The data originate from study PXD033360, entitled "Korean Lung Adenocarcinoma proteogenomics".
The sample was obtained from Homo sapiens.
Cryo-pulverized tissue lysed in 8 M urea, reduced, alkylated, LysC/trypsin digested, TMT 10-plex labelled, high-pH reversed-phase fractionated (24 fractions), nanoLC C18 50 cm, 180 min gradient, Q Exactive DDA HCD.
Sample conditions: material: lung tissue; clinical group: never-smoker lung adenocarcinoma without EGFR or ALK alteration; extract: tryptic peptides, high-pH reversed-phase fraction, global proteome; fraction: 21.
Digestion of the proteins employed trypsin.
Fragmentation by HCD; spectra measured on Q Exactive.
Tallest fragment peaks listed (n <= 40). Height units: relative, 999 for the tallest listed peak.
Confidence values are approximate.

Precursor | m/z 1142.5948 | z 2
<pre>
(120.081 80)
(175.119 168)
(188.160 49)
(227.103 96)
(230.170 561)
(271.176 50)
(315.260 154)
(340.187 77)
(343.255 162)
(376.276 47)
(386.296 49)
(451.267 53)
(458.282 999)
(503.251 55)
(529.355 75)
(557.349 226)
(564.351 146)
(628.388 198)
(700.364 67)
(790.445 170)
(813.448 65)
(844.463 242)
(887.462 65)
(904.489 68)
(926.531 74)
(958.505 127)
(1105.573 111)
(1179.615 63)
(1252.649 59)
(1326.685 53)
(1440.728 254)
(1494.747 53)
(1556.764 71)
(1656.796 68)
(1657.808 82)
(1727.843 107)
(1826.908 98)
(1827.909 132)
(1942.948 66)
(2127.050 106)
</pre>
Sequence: [TMT6plex]-LDVATDNFFQNPELYIR
Chance of being right: 99%
Not ruled out: none
Mods: a TMT 6/10/11-plex tag on the N-terminus; Molecular formula: C102[13C]4H159N24[15N]O31; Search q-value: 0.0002; From protein: DCN1-like protein 1 (DCUN1D1, Q96GG9); Protein positions: 37-53; Taxon: Homo sapiens; Neutral mass: 2283.175 Da
Assignments:
immonium F 120.081
y1 175.119
internal-PE 227.103
cleaved tag 230.170
y2-NH3 271.176
a1 315.260
internal-PEL 340.187
b1 343.255
y3 451.267
b2 458.282
internal-PELY 503.251
a3 529.355
b3 557.349
y4 564.351
b4 628.388
y6 790.445
b6 844.463
y7-NH3 887.462
y7 904.489
b7 958.505
b8 1105.573
y9 1179.615
b9 1252.649
y10 1326.685
y11 1440.728
b11 1494.747
y13 1656.796
y13 13C 1657.808
y14 1727.843
y15 1826.908
y15 13C 1827.909